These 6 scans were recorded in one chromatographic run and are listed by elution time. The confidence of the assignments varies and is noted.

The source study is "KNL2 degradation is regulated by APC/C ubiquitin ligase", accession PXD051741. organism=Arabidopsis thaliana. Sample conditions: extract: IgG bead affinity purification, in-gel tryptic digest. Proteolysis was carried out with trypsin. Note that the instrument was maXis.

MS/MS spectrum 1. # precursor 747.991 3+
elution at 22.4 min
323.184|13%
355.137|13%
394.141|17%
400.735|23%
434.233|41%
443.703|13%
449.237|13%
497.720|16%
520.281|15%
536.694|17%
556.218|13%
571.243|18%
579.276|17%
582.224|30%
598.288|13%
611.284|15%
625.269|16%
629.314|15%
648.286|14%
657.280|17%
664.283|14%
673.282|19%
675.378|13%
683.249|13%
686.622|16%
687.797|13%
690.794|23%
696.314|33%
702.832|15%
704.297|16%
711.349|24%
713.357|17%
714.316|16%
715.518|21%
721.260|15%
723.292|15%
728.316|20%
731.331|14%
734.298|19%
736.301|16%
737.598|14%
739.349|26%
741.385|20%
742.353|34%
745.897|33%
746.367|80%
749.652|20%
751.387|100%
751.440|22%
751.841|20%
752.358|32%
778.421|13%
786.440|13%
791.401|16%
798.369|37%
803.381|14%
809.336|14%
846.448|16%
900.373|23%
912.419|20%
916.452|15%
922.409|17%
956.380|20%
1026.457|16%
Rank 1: ANMHELGM(ox)GTTGNNSNYGTTR (prob. 80%) or ANM(ox)HELGMGTTGNNSNYGTTR (prob. 5%)
Too few site-determining ions to place the modification firmly.
Fragment ions under the best match:
434.233 → y4
711.349 → y6
798.369 → y7
912.419 → y8
1026.457 → y9
696.314 → b6
900.373 → b8
736.301 → b7-NH3
571.243 → b11-H2O^2

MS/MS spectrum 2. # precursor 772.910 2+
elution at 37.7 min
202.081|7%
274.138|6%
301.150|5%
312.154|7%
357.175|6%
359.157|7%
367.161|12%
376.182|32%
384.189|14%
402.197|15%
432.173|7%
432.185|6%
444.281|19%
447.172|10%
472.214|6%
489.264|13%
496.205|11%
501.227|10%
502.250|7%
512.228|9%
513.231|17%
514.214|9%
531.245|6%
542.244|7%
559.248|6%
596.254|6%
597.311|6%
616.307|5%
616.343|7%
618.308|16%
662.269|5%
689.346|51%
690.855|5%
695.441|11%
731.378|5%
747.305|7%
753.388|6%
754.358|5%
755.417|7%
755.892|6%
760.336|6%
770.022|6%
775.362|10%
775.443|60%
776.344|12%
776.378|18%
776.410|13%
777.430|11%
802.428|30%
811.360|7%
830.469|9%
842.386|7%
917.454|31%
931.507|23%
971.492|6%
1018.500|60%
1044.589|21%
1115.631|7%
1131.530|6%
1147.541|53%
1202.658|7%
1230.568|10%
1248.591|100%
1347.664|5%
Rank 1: VDQSALTGESLPVTK (prob. 90%)
Fragment ions:
444.281 → y4
830.469 → y8
931.507 → y9
1044.589 → y10
1115.631 → y11
1202.658 → y12
501.227 → b5

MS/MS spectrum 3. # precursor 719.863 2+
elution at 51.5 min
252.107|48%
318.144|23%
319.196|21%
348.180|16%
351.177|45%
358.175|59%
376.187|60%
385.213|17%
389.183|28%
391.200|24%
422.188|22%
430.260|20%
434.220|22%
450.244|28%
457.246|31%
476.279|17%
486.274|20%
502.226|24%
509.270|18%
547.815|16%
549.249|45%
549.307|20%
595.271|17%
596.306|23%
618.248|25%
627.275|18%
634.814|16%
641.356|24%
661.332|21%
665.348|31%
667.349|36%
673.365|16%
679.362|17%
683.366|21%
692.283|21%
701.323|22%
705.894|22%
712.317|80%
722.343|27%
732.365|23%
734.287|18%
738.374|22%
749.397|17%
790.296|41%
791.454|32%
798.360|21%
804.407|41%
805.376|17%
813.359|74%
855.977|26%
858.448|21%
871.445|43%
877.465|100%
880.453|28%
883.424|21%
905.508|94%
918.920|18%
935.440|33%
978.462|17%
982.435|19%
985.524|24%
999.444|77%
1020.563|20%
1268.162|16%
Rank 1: GLFSVMHYLM(ox)PK (prob. 90%)
Fragment ions:
391.200 → y3
667.349 → y5
804.407 → y6
634.814 → y10^2
935.440 → b8
871.445 → y7-CH4SO
486.274 → b5-H2O

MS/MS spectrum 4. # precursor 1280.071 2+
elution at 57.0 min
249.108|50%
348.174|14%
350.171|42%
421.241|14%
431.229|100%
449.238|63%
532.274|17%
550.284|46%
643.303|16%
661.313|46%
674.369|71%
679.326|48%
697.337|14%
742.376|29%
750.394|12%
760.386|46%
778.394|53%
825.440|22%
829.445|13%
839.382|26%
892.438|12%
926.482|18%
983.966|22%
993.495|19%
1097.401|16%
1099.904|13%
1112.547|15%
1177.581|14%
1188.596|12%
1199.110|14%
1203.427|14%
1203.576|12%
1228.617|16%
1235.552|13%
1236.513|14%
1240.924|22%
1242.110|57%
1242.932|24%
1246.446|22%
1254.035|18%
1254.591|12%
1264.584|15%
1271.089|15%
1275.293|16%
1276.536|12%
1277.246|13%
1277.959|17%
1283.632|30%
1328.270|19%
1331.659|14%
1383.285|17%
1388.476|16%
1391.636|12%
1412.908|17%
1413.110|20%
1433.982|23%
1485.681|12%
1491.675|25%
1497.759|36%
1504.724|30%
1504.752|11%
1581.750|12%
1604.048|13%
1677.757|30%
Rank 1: SITSGYASFDYEDAEYQASDLVK (prob. 60%)
Fragment ions:
1271.089 → prec-H2O^2

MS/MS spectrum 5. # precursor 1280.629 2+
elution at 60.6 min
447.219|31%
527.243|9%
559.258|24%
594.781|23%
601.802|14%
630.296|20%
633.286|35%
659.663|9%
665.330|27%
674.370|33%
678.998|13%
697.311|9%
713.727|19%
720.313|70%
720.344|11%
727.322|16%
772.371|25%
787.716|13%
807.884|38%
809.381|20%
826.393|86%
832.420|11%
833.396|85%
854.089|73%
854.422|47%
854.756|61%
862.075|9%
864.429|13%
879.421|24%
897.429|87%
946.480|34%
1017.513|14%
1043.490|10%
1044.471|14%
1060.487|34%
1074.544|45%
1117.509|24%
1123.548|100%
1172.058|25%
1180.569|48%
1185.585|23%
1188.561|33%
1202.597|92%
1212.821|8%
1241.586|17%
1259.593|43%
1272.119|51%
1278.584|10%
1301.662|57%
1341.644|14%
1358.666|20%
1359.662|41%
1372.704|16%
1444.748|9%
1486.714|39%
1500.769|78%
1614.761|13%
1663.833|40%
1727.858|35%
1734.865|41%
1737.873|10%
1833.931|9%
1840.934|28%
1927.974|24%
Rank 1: SINPDEAVAYGAAVQGAILSGEGNEK (prob. 99%)
Fragment ions:
447.219 → y4
633.286 → y6
720.313 → y7
833.396 → y8
946.480 → y9
1017.513 → y10
1074.544 → y11
1202.597 → y12
1301.662 → y13
1372.704 → y14
1500.769 → y16
1663.833 → y17
832.420 → y17^2
1734.865 → y18
1833.931 → y19
1123.548 → y23^2
1180.569 → y24^2
527.243 → b5
727.322 → b7
826.393 → b8
897.429 → b9
1060.487 → b10
1117.509 → b11
1188.561 → b12
1259.593 → b13
1358.666 → b14
1486.714 → b15
1614.761 → b17
1727.858 → b18
1840.934 → b19
1927.974 → b20
1185.585 → y12-NH3
1172.058 → y24-NH3^2
809.381 → b8-NH3
879.421 → b9-H2O
1241.586 → b13-H2O
1341.644 → b14-NH3
1272.119 → prec-NH3^2

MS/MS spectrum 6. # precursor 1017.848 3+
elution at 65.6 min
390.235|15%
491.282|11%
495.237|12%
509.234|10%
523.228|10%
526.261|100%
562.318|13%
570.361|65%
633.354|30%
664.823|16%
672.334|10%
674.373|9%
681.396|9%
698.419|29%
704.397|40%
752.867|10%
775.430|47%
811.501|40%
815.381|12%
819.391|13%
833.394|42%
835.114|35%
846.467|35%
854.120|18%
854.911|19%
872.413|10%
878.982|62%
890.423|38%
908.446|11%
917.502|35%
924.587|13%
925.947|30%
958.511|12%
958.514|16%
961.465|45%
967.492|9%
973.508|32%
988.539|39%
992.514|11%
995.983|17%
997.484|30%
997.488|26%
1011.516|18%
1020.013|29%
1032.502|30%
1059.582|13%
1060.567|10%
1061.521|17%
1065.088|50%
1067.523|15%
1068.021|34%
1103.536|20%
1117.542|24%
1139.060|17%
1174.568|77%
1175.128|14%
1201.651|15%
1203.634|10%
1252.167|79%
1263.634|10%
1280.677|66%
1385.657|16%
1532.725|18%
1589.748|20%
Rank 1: QSNPVPPSTPSSASSAAAAAAAAAAAAAAAATAATK (prob. 90%)
Fragment ions:
390.235 → y4
491.282 → y5
562.318 → y6
633.354 → y7
704.397 → y8
775.430 → y9
846.467 → y10
917.502 → y11
988.539 → y12
1059.582 → y13
1201.651 → y15
1263.634 → y31^2
526.261 → b5
908.446 → b9
509.234 → b5-NH3